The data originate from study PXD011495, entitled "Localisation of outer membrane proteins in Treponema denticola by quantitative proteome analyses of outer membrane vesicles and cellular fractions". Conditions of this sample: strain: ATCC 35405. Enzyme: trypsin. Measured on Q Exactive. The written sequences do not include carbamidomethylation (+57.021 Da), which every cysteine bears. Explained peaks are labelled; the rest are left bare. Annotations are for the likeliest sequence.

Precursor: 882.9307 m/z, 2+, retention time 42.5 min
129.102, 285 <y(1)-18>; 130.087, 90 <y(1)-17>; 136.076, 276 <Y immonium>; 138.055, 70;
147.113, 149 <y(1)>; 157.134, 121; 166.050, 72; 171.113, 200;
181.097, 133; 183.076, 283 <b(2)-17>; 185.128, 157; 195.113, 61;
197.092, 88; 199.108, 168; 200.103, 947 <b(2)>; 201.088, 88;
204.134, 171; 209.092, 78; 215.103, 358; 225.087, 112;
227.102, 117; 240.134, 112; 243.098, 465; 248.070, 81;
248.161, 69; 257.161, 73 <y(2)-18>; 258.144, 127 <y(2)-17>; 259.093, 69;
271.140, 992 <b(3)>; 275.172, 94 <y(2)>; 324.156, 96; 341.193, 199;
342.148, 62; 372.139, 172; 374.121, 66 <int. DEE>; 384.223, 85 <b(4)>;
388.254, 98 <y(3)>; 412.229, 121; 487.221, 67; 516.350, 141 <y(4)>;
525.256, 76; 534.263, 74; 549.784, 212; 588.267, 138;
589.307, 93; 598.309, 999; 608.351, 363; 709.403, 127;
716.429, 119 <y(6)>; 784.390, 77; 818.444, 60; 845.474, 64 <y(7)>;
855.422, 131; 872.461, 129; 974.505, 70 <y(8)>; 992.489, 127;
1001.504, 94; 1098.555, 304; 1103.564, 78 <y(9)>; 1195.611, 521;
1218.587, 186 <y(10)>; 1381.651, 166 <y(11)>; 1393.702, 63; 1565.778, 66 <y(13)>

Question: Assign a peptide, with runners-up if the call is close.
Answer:
1) AQALYDEEEAEKLQK, 90%

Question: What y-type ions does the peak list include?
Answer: y1, y2, y3, y4, y6, y7, y8, y9, y10, y11 and y13.

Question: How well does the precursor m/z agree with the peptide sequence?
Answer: We calculate m/z 882.9362, so the error is -6.2 ppm.

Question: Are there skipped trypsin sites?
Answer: Number missed: 1, directly after K12.

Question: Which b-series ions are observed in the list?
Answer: b2, b3 and b4.